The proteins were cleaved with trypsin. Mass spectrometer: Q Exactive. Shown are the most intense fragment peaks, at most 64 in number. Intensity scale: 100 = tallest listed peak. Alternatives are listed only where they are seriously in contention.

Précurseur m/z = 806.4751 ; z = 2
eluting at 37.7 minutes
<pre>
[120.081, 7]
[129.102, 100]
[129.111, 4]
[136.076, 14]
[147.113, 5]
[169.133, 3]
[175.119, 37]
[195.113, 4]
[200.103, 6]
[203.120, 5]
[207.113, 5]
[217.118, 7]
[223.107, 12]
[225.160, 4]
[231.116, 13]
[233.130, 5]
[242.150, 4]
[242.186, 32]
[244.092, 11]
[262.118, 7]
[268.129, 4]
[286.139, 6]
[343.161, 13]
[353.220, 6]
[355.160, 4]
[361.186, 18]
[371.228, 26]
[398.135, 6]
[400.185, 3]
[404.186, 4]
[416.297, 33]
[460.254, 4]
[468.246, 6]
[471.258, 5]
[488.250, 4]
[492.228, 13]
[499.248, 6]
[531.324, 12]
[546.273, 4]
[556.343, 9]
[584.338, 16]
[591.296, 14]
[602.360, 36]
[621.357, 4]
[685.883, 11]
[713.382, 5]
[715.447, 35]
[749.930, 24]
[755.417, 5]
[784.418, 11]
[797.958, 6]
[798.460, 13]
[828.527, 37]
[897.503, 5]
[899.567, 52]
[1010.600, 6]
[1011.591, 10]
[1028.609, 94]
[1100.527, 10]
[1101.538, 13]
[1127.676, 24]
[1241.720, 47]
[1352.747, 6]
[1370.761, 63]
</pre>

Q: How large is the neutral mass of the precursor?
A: Take the m/z, subtract 1.00728, multiply what remains by 2, and you get 1610.936 Da.

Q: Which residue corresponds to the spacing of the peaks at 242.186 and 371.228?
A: Peak-to-peak difference 129.042; matches glutamate (E), residue mass 129.043.

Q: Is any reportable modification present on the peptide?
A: None.

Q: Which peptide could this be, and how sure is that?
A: LKENVEALIADLKR - near certain, 99%

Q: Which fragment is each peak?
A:
  129.111 imm R
  175.119 y1
  225.160 b2-NH3
  242.186 b2
  244.092 internal-EN
  343.161 internal-ENV
  353.220 b3-H2O
  371.228 b3
  416.297 y3
  468.246 b4-NH3
  471.258 internal-KENV
  531.324 y4
  556.343 a5
  584.338 b5
  602.360 y5
  621.357 y11²⁺
  685.883 y12²⁺
  713.382 b6
  715.447 y6
  749.930 y13²⁺
  784.418 b7
  797.958 parent-NH3²⁺
  828.527 y7
  897.503 b8
  899.567 y8
  1011.591 y9-NH3
  1028.609 y9
  1127.676 y10
  1241.720 y11
  1352.747 y12-H2O
  1370.761 y12

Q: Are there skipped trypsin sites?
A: 2, after K2 and K13.